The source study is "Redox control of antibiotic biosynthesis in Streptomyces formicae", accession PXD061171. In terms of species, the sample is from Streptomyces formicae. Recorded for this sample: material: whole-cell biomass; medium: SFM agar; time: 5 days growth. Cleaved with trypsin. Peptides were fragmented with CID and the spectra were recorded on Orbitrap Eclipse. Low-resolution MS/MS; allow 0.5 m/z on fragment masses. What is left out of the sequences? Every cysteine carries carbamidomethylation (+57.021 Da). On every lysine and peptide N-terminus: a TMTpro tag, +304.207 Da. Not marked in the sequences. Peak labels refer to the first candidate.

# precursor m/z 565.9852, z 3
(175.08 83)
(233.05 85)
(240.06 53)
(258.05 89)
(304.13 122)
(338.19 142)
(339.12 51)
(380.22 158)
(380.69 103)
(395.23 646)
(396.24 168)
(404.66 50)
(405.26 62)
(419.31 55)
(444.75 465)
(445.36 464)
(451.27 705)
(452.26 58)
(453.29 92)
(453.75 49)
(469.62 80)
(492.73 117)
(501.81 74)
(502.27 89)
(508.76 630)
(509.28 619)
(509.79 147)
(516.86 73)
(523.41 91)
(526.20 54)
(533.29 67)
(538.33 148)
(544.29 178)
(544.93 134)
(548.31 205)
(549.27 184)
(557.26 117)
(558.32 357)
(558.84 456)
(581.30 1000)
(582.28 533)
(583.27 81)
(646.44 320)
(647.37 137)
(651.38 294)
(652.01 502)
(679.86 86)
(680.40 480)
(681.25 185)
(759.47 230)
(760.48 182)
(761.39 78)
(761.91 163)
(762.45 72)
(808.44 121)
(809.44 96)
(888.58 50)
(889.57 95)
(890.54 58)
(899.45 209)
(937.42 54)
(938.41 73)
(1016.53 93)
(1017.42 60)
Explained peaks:
- 175.08: y1+
- 338.19: y2+
- 395.23: y3+
- 581.30: y4+
- 680.40: y5+
- 808.44: y6+
- 404.66: y6++
- 937.42: y7+
- 469.62: y7++
- 533.29: b2+
- 646.44: b3+
- 759.47: b4+
- 888.58: b5+
- 444.75: b5++
- 1016.53: b6+
- 508.76: b6++
- 558.84: b7++
- 651.38: b8++
- 679.86: b9++
- 761.91: b10++
- 516.86: y8-H2O++
- 396.24: y3+ isotope
- 647.37: b3+ isotope
- 681.25: y5+ isotope
- 1017.42: b6+ isotope
Ranked matches: {"EVLLEQVWGYR": "very strong"}
Molecular formula: C73[13C]7H123N17[15N]2O21
Calculated mass: 1694.9316 Da
Precursor neutral mass: 1694.934 Da
Order taken from the database: E1-V2